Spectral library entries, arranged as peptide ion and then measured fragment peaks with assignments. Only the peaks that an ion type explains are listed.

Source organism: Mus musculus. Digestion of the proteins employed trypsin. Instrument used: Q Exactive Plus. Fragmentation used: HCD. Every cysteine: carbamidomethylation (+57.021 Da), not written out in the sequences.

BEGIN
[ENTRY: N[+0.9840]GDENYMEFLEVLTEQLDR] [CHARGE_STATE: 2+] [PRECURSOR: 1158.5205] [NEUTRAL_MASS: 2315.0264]
[175.1187:493] [y(1)]
[244.0924:126] [int(EN)]
[245.0760:88] [int(DE)]
[261.0891:34] [int(ME)]
[288.0828:195] [b(3)]
[290.1456:112] [y(2)]
[359.1192:82] [int(DEN)]
[399.1153:92] [b(4)-H2O]
[403.2299:93] [y(3)]
[408.1573:33] [int(MEF)]
[409.1541:30] [int(NYM)]
[417.1244:164] [b(4)]
[424.1523:30] [int(YME)]
[514.1410:418] [b(5)-NH3]
[522.1818:55] [int(DENY)]
[531.1674:92] [b(5)]
[531.2883:288] [y(4)]
[660.3298:256] [y(5)]
[666.2379:76] [a(6)]
[676.2227:79] [b(6)-H2O]
[677.2040:382] [b(6)-NH3]
[694.2306:309] [b(6)]
[761.3787:672] [y(6)]
[797.2776:28] [a(7)]
[808.2463:124] [b(7)-NH3]
[825.2661:112] [b(7)]
[856.4581:48] [y(7)-H2O]
[874.4622:862] [y(7)]
[936.3049:60] [b(8)-H2O]
[954.3082:122] [b(8)]
[973.5302:686] [y(8)]
[1084.3622:52] [b(9)-NH3]
[1084.5630:91] [y(9)-H2O]
[1101.3838:90] [b(9)]
[1102.5732:896] [y(9)]
[1215.6592:812] [y(10)]
[1362.7257:999] [y(11)]
[1473.7532:151] [y(12)-H2O]
[1491.7659:945] [y(12)]
[1604.7963:29] [y(13)-H2O]
[1605.7791:28] [y(13)-NH3]
[1622.8104:873] [y(13)]
[1785.8772:314] [y(14)]
[1899.9249:111] [y(15)]
END
Match probability: 95%

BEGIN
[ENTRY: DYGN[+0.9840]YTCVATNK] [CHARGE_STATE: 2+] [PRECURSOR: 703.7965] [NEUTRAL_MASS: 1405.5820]
[129.1023:191] [y(1)-H2O]
[130.0863:81] [y(1)-NH3]
[133.0431:38] [imm. C(cam)]
[136.0757:351] [imm. Y]
[147.1127:153] [y(1)]
[216.0978:39] [int(TN)]
[251.1025:999] [a(2)]
[261.1557:120] [y(2)]
[279.0974:161] [b(2)]
[336.1187:95] [b(3)]
[362.2043:143] [y(3)]
[433.2411:174] [y(4)]
[451.1432:59] [b(4)]
[532.3094:65] [y(5)]
[692.3445:110] [y(6)]
[793.3864:186] [y(7)]
[956.4542:93] [y(8)]
[1071.4783:51] [y(9)]
[1128.4993:226] [y(10)]
END
Match probability: 99%

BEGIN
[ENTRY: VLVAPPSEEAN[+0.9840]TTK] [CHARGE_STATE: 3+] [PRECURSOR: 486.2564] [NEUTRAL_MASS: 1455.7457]
[102.0554:263] [imm. E]
[129.1024:585] [y(1)-H2O]
[130.0862:226] [y(1)-NH3]
[141.1024:147] [int(AP-CO)]
[143.1178:345] [int(VA-CO)]
[147.1127:414] [y(1)]
[169.0972:110] [int(AP)]
[171.1124:155] [int(VA)]
[185.0923:93] [int(PS)]
[185.1650:999] [a(2)]
[213.1598:582] [b(2)]
[230.1500:103] [y(2)-H2O]
[248.1606:331] [y(2)]
[264.1352:174] [int(PPS-H2O)]
[282.1445:140] [int(PPS)]
[312.2280:214] [b(3)]
[349.2087:293] [y(3)]
[383.2652:264] [b(4)]
[411.1873:96] [int(PPSE)]
[464.2383:149] [y(4)]
[480.3184:121] [b(5)]
[489.2240:191] [y(9)++]
[528.7458:567] [y(10)-H2O++]
[535.2714:341] [y(5)]
[537.7523:491] [y(10)++]
[664.3134:283] [y(6)]
[793.3552:152] [y(7)]
[862.3728:165] [y(8)-H2O]
[880.3916:288] [y(8)]
[959.4313:165] [y(9)-H2O]
[977.4410:275] [y(9)]
END
Match probability: 99%